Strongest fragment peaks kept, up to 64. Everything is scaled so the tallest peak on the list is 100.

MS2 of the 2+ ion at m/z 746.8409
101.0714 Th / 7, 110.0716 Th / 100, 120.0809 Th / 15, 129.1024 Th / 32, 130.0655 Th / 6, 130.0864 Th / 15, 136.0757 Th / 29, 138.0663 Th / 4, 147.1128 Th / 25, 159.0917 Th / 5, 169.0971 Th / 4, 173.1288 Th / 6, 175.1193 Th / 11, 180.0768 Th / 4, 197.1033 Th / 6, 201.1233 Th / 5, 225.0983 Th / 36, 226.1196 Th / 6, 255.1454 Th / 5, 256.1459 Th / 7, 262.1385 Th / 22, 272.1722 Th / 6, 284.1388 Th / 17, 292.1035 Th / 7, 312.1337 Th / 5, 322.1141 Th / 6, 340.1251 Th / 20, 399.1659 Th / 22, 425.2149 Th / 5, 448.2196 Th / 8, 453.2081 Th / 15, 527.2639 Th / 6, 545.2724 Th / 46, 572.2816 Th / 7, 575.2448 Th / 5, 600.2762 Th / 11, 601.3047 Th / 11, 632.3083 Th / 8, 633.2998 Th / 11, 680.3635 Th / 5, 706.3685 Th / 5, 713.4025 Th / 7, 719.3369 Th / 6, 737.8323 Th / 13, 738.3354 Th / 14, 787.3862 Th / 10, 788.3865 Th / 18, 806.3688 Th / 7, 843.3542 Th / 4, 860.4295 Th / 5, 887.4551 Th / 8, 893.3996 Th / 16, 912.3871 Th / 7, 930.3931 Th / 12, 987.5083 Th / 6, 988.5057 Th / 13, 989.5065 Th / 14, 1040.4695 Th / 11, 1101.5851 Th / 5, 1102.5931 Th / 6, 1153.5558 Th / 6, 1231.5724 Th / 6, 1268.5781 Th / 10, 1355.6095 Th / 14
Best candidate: HSDLFSSSSPWDK [very strong, 99%]
Modifications: none; Calculated mass: 1491.6630 Da; Precursor mass error: +2.8 ppm
Matched peaks:
| m/z | ion |
|---|---|
| 110.07 | imm(H) |
| 120.08 | imm(F) |
| 129.10 | y1-H2O+ |
| 130.09 | y1-NH3+ |
| 147.11 | y1+ |
| 159.09 | imm(W) |
| 197.10 | a2+ |
| 225.10 | b2+ |
| 256.15 | internal-PW-CO |
| 262.14 | y2+ |
| 284.14 | internal-PW |
| 312.13 | a3+ |
| 322.11 | b3-H2O+ |
| 340.13 | b3+ |
| 399.17 | internal-PWD |
| 425.21 | a4+ |
| 448.22 | y3+ |
| 453.21 | b4+ |
| 527.26 | y4-H2O+ |
| 545.27 | y4+ |
| 572.28 | a5+ |
| 600.28 | b5+ |
| 632.31 | y5+ |
| 719.34 | y6+ |
| 737.83 | precursor-H2O++ |
| 738.34 | precursor-H2O++ isotope |
| 806.37 | y7+ |
| 893.40 | y8+ |
| 930.39 | b9-H2O+ |
| 1040.47 | y9+ |
| 1153.56 | y10+ |
| 1268.58 | y11+ |
| 1355.61 | y12+ |

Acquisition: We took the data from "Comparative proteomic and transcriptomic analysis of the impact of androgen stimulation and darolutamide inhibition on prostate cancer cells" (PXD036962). This one is from Homo sapiens. The protease here was trypsin. The peptide ions were fragmented by HCD; the mass spectrometer was Q Exactive Plus.